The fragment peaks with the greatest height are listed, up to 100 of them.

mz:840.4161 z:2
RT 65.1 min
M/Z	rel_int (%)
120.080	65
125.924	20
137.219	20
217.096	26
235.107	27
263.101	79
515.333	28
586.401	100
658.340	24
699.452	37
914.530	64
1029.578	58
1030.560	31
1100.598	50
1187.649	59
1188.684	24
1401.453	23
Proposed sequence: FDETSADNTIALNIR
Certainty: 99%
Modifications: none; Elemental formula: C71H114N20O27; Backbone bonds with an ion: 7 of 14; Measured neutral mass: 1678.818 Da; Residues whose order the peaks leave open: F1-D2, E3-T4, N8-T9, I10-A11, L12-R15
Fragment ions:
imm. F: 120.080
a2+: 235.107
b2+: 263.101
y4+: 515.333
y6+: 699.452
y8+: 914.530
y9+: 1029.578
y10+: 1100.598
y11+: 1187.649

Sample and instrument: The study covers Streptococcus pneumoniae TIGR4 and Streptococcus pneumoniae D39. Experimental condition: strain: D39; genotype: wild type; material: cell lysate; extract: size-exclusion fractions 4-5, >10 kDa, SDS-PAGE band. The peptides come from proteins digested with trypsin. MS used: Q Exactive HF.